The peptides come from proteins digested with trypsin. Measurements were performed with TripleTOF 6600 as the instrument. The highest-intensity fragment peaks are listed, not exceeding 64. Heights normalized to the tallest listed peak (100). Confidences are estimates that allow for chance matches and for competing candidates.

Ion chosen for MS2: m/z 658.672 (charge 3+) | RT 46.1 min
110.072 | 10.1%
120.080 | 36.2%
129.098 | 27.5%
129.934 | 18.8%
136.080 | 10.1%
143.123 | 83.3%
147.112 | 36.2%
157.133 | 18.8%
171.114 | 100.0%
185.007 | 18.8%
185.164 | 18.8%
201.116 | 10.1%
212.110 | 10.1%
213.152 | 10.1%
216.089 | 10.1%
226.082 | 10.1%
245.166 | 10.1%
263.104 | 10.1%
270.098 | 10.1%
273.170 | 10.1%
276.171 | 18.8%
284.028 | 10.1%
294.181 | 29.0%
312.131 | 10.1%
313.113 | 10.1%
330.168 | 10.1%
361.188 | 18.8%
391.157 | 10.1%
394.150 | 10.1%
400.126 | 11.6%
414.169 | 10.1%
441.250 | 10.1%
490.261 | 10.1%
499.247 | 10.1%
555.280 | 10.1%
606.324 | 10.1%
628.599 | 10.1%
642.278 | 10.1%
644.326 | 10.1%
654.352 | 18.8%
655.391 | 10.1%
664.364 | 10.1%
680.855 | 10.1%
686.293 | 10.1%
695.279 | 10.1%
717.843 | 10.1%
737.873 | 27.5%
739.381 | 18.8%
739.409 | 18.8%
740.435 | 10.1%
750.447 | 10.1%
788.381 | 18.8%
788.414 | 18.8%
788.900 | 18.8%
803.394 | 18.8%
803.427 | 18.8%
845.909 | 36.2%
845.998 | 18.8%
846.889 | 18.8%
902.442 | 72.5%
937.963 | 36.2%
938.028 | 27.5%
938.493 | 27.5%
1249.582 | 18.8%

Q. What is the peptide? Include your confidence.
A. VALDTNSQTKFDVNFFK (confident)

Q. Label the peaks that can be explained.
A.
b(2): 171.114
a(2): 143.123
y(15)^2+: 902.442
imm. F: 120.080
y(1): 147.112
y(14)^2+: 845.909
y(16)^2+: 937.963
y(2): 294.181
y(12)^2+: 737.873
y(2)-H2O: 276.171
int(VNF): 361.188
y(5): 654.352
y(13)^2+: 788.381
int(FD): 263.104
int(LDT): 330.168
y(3): 441.250
int(KFDV): 490.261
y(4): 555.280
y(11)^2+: 680.855

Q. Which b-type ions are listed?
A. b2.